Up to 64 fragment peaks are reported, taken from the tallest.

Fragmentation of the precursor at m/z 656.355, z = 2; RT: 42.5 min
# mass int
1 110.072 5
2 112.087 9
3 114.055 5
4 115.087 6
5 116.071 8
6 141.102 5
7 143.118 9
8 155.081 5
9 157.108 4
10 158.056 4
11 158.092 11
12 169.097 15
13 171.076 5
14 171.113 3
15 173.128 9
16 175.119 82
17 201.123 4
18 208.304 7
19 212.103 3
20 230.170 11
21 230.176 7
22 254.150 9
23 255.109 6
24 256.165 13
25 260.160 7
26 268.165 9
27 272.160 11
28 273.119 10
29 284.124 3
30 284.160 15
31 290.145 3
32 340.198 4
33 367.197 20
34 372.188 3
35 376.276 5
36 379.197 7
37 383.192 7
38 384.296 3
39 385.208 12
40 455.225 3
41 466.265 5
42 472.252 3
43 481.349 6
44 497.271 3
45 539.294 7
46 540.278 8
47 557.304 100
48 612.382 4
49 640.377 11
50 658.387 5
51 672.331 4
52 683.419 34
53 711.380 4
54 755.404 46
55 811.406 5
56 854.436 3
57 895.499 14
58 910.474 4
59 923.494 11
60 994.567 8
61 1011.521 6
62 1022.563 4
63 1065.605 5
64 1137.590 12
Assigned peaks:
y5: 557.304
y1: 175.119
b7: 755.404
b4-H2O: 367.197
b3: 284.160
internal-PA: 169.097
a9: 895.499
a3: 256.165
b11: 1137.590
b4: 385.208
b6: 640.377
y1-NH3: 158.092
b9: 923.494
internal-GLT: 272.160
y2-NH3: 273.119
R-NH3 immonium: 112.087
internal-TV-CO: 173.128
internal-GL-CO: 143.118
internal-GLT-H2O: 254.150
internal-PAV: 268.165
a10: 994.567
y5-NH3: 540.278
internal-DPAV: 383.192
y5-H2O: 539.294
y9-NH3: 1011.521
b5-H2O: 466.265
b1: 114.055
internal-PA-CO: 141.102
b2: 171.076
y7-NH3: 811.406
y6: 672.331
y8-NH3: 910.474
y1-H2O: 157.108
b10: 1022.563
internal-TV: 201.123
a6: 612.382
y2: 290.145
internal-DPA: 284.124
internal-TVRD: 472.252
y3-NH3: 372.188
internal-GL: 171.113
Proposed peptides:
  (+42.01)-AGLTVRDPAVDR	0.99
PTMs: acetylation on the N-terminus
Molecular formula: C55H94N18O19
Share of listed intensity explained: 78%
Bond coverage: 9 of 11
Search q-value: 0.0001
Species: Homo sapiens
Measured neutral mass: 1310.695 Da
Order not fixed by the main ion series: V5-R6, P8-A9

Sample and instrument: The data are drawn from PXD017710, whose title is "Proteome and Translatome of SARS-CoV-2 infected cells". Taxon: Homo sapiens. Sample conditions: run type: fraction series; material: cells; fraction: 1. Protease: trypsin. Acquisition: HCD on Q Exactive HF.